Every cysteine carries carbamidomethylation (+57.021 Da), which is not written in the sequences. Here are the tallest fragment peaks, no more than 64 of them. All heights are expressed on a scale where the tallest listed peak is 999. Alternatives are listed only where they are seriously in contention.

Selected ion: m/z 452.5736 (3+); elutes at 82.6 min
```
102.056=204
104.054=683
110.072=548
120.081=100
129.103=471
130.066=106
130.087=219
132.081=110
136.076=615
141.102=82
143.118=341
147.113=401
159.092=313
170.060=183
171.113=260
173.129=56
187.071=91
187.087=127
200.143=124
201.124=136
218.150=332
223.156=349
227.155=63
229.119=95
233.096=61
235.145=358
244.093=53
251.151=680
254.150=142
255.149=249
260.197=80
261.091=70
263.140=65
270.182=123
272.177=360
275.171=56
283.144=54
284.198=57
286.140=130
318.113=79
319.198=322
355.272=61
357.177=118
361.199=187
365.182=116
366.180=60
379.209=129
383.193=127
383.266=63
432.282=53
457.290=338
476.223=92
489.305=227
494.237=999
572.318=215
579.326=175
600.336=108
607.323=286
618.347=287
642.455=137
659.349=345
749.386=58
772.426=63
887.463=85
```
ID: HLQDLMEGLTAK (confidence 0.99)
Mods: none | Formula: C58H98N16O19S | Precursor error: +5.5 ppm | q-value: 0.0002 | Protein match: DNA topoisomerase 1 (TOP1, P11387) | Organism: Homo sapiens | Measured neutral mass: 1354.699 Da
Identified fragments: 102.056 [imm(E)], 104.054 [imm(M)], 110.072 [imm(H)], 129.103 [y1-H2O+], 130.087 [y1-NH3+], 143.118 [internal GL-CO], 147.113 [y1+], 171.113 [internal GL], 187.071 [internal EG], 201.124 [y2-NH3+], 218.150 [y2+], 223.156 [a2+], 229.119 [internal DL], 233.096 [internal ME-CO], 244.093 [internal QD], 251.151 [b2+], 261.091 [internal ME], 318.113 [internal MEG], 319.198 [y3+], 357.177 [internal LQD], 361.199 [b3-H2O+], 379.209 [b3+], 432.282 [y4+], 476.223 [b4-H2O+], 489.305 [y5+], 494.237 [b4+], 579.326 [a5+], 600.336 [y6-H2O+], 607.323 [b5+], 618.347 [y6+], 749.386 [y7+]

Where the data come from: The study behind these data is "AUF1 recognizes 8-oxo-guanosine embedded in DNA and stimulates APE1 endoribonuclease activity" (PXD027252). The sample comes from Homo sapiens. Sample conditions: treatment: bait: dsDNA with 8-oxo-riboG. The digesting enzyme was trypsin. Instrument: Q Exactive (fragmentation by HCD).